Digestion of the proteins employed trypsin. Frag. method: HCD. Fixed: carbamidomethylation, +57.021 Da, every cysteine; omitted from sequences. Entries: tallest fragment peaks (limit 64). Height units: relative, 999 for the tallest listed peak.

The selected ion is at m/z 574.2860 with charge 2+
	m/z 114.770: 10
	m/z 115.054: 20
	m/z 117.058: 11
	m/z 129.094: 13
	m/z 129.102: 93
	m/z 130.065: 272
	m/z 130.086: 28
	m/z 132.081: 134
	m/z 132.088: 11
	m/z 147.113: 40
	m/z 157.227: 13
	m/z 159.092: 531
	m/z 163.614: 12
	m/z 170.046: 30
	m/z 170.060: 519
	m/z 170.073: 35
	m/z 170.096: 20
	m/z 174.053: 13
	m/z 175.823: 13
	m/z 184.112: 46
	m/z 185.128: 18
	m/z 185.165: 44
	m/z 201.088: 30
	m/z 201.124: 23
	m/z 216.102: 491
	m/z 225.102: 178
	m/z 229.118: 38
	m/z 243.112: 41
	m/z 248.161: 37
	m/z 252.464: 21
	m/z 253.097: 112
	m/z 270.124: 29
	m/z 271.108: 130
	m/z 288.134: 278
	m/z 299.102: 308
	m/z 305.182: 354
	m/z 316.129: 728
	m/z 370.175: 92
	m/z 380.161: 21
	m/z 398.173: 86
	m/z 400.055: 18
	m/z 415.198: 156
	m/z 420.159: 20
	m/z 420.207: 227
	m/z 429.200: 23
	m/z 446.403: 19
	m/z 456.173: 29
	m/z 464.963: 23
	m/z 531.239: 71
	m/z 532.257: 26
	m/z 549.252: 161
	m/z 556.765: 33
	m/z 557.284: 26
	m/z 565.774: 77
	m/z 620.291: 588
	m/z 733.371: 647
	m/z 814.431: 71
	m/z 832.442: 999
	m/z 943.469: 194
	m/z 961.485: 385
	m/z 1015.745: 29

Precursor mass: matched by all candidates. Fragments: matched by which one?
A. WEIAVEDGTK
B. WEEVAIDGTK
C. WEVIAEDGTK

The answer is C.

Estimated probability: 0.99
Assignments: y1-H2O at 129.102, y1-NH3 at 130.086, y1 at 147.113, imm. W at 159.092, internal IA at 185.128, internal AE at 201.088, internal EV-CO at 201.124, internal EV at 229.118, y2 at 248.161, a2 at 288.134, y3 at 305.182, b2 at 316.129, b3 at 415.198, y4 at 420.207, internal IAED at 429.200, y5-H2O at 531.239, y5 at 549.252, precursor-NH3++ at 565.774, y6 at 620.291, y7 at 733.371, y8-H2O at 814.431, y8 at 832.442, y9-H2O at 943.469, y9 at 961.485